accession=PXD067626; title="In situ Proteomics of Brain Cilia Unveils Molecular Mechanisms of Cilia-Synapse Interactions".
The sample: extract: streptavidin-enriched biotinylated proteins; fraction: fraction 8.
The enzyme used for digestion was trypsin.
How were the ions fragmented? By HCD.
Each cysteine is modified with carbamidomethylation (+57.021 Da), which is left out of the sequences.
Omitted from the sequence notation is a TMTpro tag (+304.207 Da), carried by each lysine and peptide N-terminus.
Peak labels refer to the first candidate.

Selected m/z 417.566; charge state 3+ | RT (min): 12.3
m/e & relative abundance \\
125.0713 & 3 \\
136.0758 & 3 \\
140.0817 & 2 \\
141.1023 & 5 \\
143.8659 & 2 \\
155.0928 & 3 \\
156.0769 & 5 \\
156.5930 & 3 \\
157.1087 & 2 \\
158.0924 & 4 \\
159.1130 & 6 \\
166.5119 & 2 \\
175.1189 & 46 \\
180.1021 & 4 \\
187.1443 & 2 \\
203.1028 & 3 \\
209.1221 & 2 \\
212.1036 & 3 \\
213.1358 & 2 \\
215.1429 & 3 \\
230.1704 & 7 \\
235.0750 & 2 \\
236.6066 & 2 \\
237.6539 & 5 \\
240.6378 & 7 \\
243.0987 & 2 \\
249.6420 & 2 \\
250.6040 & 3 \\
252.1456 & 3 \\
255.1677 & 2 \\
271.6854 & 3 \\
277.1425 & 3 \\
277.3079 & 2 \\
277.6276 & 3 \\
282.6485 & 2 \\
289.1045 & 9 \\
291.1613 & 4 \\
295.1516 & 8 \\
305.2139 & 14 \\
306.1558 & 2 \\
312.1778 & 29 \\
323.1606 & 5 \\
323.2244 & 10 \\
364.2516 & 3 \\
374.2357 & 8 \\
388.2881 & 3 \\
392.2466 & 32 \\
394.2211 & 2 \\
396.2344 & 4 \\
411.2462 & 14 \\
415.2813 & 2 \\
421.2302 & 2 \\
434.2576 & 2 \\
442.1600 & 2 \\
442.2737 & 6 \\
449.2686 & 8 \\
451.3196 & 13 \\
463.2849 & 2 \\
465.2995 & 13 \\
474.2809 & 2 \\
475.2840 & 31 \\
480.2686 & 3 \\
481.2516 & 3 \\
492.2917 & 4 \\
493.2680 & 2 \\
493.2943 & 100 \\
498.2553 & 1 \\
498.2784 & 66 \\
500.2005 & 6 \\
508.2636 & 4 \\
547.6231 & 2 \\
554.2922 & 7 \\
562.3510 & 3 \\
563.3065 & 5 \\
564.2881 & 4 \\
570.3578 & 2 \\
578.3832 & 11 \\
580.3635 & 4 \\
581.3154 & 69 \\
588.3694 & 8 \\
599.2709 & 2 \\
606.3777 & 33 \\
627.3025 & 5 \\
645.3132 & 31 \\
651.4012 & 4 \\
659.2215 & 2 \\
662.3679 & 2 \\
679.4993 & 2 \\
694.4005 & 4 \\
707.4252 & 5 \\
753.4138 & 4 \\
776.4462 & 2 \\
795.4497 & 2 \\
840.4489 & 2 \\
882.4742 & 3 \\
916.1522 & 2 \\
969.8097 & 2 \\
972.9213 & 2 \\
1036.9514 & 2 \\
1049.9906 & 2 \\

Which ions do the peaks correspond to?
175.12  y1
312.18  y2
156.59  y2²⁺
411.25  y3
498.28  y4
249.64  y4²⁺
645.31  y5
323.16  y5²⁺
392.25  b1
493.29  b2
606.38  b3
753.41  b4
840.45  b5
157.11  y1-H2O
158.09  y1-NH3
295.15  y2-NH3
394.22  y3-NH3
480.27  y4-H2O
481.25  y4-NH3
240.64  y4-H2O²⁺
581.32  y5-CH4SO
627.30  y5-H2O
291.16  y5-CH4SO²⁺
694.40  y6-CH4SO
795.45  y7-CH4SO
475.28  b2-H2O
588.37  b3-H2O
776.45  b5-CH4SO
364.25  a1
465.30  a2
578.38  a3
396.23  parent-CH4SO³⁺
235.08  M(ox)S internal
305.21  tag ion

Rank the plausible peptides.
STIM(ox)SVHR
Estimated probability: 99%